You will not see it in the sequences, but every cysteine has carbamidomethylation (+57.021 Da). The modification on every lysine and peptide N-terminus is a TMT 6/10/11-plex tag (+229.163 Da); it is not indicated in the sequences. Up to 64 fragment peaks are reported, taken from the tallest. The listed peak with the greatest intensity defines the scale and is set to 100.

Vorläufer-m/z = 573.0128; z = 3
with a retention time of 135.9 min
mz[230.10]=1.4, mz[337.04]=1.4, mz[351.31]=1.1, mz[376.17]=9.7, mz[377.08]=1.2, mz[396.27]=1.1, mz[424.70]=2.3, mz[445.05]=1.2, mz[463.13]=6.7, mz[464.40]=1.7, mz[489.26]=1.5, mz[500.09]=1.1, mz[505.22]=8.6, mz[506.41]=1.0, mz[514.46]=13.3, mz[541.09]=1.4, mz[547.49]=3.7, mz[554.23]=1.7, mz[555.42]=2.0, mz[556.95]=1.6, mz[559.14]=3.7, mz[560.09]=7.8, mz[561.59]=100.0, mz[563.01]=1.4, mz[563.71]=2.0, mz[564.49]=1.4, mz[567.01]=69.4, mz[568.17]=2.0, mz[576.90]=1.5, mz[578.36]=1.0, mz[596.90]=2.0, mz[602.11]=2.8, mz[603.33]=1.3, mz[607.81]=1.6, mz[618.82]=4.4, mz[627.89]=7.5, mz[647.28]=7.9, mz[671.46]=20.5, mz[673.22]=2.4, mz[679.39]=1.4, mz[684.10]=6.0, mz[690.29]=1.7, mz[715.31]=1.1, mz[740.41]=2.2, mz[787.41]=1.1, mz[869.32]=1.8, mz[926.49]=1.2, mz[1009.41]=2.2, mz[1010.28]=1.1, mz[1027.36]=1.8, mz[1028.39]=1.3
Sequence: LQGVLEGTLNSK
Confidence: confident
Molecular formula: C70[13C]8H135N17[15N]2O23 | Theoretical neutral mass: 1716.0187 Da | Precursor error: -1.3 ppm | Cleavages seen: 5 of 11 | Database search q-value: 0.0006
Fragment annotation: 376.17 -> y1 | 463.13 -> y2 | 424.70 -> y6(2+) | 740.41 -> b5 | 514.46 -> b8(2+) | 627.89 -> b10(2+) | 671.46 -> b11(2+) | 559.14 -> y3-H2O | 560.09 -> y3-NH3 | 673.22 -> y4-NH3 | 1009.41 -> b8-H2O | 505.22 -> b8-H2O(2+) | 561.59 -> b9-H2O(2+) | 618.82 -> b10-H2O(2+) | 567.01 -> prec-H2O(3+) | 377.08 -> y1 M+1 | 1010.28 -> b8-H2O M+1

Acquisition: The study's record names Homo sapiens and Mus musculus. The sample: material: hippocampus; tmt channels: Ubqln2 knockout and wild type littermates mixed; method: TMT10-plex SPS-MS3, Orbitrap Fusion; fraction: 5. The proteins underwent trypsin digestion. Ions fragmented via CID. Fragment m/z values are accurate only to about 0.5.